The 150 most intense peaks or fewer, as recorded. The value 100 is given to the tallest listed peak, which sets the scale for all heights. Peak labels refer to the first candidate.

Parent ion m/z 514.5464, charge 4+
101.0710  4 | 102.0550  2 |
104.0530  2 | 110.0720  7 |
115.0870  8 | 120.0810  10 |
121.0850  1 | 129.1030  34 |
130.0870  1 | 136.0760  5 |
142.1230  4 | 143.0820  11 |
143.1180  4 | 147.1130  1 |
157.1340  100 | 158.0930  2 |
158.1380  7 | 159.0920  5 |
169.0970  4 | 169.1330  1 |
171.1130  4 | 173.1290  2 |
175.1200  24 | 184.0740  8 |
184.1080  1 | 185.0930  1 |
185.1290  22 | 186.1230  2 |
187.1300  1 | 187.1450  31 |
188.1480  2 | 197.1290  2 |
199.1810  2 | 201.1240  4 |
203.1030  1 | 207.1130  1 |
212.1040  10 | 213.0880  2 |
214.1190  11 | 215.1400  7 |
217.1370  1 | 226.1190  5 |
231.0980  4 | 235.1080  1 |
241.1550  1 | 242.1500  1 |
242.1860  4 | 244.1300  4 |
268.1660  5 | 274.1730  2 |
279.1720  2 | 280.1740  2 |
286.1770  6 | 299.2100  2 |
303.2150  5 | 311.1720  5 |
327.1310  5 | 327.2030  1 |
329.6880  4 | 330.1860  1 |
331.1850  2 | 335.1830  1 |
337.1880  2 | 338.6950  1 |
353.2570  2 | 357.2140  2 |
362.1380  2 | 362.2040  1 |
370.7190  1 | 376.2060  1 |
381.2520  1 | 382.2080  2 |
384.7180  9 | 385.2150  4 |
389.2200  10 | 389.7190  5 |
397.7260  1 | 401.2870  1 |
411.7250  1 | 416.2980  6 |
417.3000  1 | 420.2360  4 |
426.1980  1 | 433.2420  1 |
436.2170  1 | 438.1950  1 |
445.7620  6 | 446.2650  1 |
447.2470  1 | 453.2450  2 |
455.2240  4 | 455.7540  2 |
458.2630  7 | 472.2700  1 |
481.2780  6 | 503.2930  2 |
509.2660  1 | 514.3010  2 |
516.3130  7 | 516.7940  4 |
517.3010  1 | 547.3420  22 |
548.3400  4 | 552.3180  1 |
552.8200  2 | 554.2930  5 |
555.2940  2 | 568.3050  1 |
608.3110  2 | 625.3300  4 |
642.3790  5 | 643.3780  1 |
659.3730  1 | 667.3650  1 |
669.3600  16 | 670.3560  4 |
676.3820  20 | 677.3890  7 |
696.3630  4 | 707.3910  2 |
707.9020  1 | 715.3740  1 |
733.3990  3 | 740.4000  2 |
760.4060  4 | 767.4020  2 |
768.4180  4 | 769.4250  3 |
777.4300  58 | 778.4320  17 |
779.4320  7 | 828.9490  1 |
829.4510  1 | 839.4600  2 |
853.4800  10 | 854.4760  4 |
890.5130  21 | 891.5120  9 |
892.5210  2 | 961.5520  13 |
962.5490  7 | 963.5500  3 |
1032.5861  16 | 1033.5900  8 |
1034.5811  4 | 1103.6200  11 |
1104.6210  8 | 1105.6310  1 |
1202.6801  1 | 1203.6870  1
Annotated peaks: 175.12: y1 +R, 303.22: y2 +K, 416.30: y3 +I, 547.34: y4 +M, 274.17: y4^2, 676.38: y5 +E, 338.70: y5^2, 777.43: y6 +T, 389.22: y6^2, 890.51: y7 +I, 445.76: y7^2, 961.55: y8 +A, 481.28: y8^2, 1032.59: y9 +A, 516.79: y9^2, 1103.62: y10 +A, 552.32: y10^2, 1202.68: y11 +V, 707.39: y13^2 +PN, 828.95: y15^2 +KD, 185.13: b2 +AI, 286.18: b3 +T, 642.38: b6 +IKD, 853.48: b8 +PN, 158.09: y1-NH3, 329.69: y5-H2O^2, 760.41: y6-NH3, 472.27: y8-H2O^2, 268.17: b3-H2O, 381.25: b4-H2O, 503.29: b10-H2O^2, 157.13: a2, 115.09: internal AA-CO, 143.08: internal AA, 143.12: internal VA-CO, 171.11: internal VA, 184.11: internal PN-CO, 185.09: internal DP-CO, 186.12: internal NV-CO, 187.15: internal IT-CO, 197.13: internal IT-H2O, 203.10: internal TE-CO, 212.10: internal PN, 213.09: internal DP, 214.12: internal NV, 215.14: internal IT, 231.10: internal TE, 242.15: internal VAA, 242.19: internal IK, 244.13: internal KD, 311.17: internal PNV, 327.13: internal DPN, 327.20: internal AAAI, 357.21: internal IKD, 362.14: internal TEM, 382.21: internal PNVA, 426.20: internal DPNV, 453.25: internal PNVAA, 455.22: internal KDPN, 458.26: internal TIKD, 102.06: Imm-E, 104.05: Imm-M, 158.14: a2 M+1, 188.15: internal IT-CO M+1, 389.72: y6^2 M+1, 417.30: y3 M+1, 446.27: y7^2 M+1, 548.34: y4 M+1, 552.82: y10^2 M+1, 643.38: b6 M+1, 677.39: y5 M+1, 778.43: y6 M+1, 779.43: y6 M+2, 829.45: y15^2 M+1, 854.48: b8 M+1, 891.51: y7 M+1, 892.52: y7 M+2, 962.55: y8 M+1, 963.55: y8 M+2, 1033.59: y9 M+1, 1104.62: y10 M+1, 1105.63: y10 M+2, 1203.69: y11 M+1
Suggested sequence: AITIKDPNVAAAITEMIKR (99%)
PTMs: none | Calculated mass: 2054.1558 Da | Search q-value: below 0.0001 | From protein: Lon protease homolog, mitochondrial (pim1, Q7S8C4) | Location: 183-201 | Protein's organism: Neurospora crassa | Observed mass: 2054.156 Da | Order not fixed by the main ion series: A1-I2, K5-D6, P7-N8

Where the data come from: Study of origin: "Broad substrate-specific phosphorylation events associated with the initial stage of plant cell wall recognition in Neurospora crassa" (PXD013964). The sample material stems from Neurospora crassa. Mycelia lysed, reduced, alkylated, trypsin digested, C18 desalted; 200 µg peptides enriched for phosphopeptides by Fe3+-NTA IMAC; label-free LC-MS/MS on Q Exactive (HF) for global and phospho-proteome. Recorded for this sample: strain: FGSC 2489; genotype: wild type; medium: Vogel's salts, pre-grown on 2% sucrose; treatment: D-xylose; dose: 2 mM; time: 2 minute. Proteolysis: trypsin.